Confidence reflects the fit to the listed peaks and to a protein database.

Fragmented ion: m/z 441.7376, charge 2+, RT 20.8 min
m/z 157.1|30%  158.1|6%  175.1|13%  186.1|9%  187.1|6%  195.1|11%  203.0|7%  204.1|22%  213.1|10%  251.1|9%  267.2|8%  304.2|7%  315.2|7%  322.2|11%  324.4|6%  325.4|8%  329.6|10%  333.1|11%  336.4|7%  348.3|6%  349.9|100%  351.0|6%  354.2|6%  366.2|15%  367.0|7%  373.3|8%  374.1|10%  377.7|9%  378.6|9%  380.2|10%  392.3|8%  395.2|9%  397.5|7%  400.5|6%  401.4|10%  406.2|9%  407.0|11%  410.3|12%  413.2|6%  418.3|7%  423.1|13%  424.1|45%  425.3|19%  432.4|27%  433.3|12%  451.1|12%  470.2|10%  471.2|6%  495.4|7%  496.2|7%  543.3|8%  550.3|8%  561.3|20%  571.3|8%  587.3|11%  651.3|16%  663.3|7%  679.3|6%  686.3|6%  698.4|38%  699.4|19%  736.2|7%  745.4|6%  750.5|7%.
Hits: {"ALHEVEGK": "99%"}
Calculated mass: 881.4607 Da; Intensity explained: 42%; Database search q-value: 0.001; Neutral mass: 881.461 Da
Interpreted peaks: y6++ (349.9) | y6+ (698.4) | a2+ (157.1) | y4+ (432.4) | y2+ (204.1) | y5+ (561.3) | y6+ 13C (699.4) | b4+ (451.1) | b3+ (322.2) | y3+ (333.1) | y2-H2O+ (186.1) | y5-H2O+ (543.3) | b5+ (550.3) | b3-H2O+ (304.2) | y3-H2O+ (315.2) | b6+ (679.3)

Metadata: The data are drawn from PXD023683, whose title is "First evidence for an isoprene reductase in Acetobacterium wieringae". Conditions of this sample: organism: enrichment culture (Acetobacterium wieringae and Comamonas sp.); material: cells; medium: H2/bicarbonate minimal medium; treatment: no isoprene; time: 10 days. The proteins were cleaved with trypsin. Which instrument and fragmentation? Orbitrap Fusion Lumos and HCD. Low-resolution MS/MS; allow 0.5 m/z on fragment masses.